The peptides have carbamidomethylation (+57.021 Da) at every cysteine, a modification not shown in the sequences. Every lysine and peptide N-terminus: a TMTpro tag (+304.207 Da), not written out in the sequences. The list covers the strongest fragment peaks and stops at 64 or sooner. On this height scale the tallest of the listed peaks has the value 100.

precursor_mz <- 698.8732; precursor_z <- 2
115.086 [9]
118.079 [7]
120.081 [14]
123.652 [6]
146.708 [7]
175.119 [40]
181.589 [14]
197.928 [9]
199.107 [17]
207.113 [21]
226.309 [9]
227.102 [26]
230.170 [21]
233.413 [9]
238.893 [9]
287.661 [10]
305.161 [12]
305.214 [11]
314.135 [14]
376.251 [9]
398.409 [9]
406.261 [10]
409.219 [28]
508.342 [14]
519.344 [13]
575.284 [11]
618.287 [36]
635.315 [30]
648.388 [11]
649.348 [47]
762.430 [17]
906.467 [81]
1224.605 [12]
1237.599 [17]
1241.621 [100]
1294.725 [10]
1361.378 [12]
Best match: ADTGIPESFR
Est. probability: 0.99
Mods: only the fixed ones
Formula: C55[13C]7H98N14[15N]2O20
Precursor error: -0.0 ppm
Bond coverage: 6 of 9
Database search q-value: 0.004
From protein: Thyroid hormone receptor interactor 11 (Trip11, B2RY51)
Position in protein: 1894-1903
Protein's organism: Mus musculus
Residues the ladder does not order: T3-G4, P6-E7, S8-F9
Fragment assignments: 175.119 (y1 +R), 409.219 (y3 +SF), 635.315 (y5 +PE), 906.467 (y8 +TGI), 376.251 (b1 +A), 649.348 (b4 +DTG), 762.430 (b5 +I), 305.161 (y2-NH3), 618.287 (y5-NH3), 199.107 (internal-PE-CO), 227.102 (internal-PE), 314.135 (internal-PES), 120.081 (F immonium), 305.214 (whole tag)

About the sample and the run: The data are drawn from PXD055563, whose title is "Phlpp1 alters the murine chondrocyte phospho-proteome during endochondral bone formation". Organism(s): Mus musculus. Conditions of this sample: material: chondrocytes; extract: total protein (unenriched); fraction: 07. Proteins were subjected to digestion with trypsin. Data were collected on Orbitrap Fusion Lumos.